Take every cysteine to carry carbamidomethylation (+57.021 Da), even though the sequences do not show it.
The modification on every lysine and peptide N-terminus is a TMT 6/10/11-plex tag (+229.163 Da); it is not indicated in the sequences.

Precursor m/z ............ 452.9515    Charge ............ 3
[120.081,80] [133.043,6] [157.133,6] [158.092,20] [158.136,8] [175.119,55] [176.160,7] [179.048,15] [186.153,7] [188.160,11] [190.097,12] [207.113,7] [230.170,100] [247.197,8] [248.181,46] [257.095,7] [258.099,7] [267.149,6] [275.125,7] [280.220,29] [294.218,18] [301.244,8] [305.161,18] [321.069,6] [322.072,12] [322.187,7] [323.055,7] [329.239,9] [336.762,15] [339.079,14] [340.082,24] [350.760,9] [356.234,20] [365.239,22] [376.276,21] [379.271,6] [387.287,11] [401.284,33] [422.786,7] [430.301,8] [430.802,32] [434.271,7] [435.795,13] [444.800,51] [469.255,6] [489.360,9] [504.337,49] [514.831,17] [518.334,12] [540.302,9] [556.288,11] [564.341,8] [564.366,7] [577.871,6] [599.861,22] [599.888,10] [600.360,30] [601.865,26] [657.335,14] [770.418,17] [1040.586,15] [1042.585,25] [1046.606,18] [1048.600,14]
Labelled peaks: 175.119 y1+ | 322.187 y2+ | 469.255 y3+ | 556.288 y4+ | 657.335 y5+ | 770.418 y6+ | 294.218 b1++ | 350.760 b2++ | 401.284 b3++ | 444.800 b4++ | 518.334 b5++ | 158.092 y1-NH3+ | 305.161 y2-NH3+ | 435.795 b4-H2O++ | 120.081 Imm-F | 230.170 cleaved tag
Peptide call: KLTSFFR
Estimated probability: 0.99
Modified residues: only the fixed ones | Formula: C59[13C]8H107N13[15N]2O14 | Monoisotopic mass: 1355.8331 Da | Precursor mass error: -0.3 ppm | Source protein: Caspase-3 (Casp3, P55213) | Measured neutral mass: 1355.833 Da

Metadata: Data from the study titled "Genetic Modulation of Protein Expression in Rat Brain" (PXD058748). The analysed material came from Rattus norvegicus. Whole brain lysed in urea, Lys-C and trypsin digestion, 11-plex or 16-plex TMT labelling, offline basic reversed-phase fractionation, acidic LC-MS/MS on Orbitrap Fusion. Sample conditions: material: whole brain. Protease used: trypsin. Instrument: Orbitrap Fusion (fragmentation by HCD).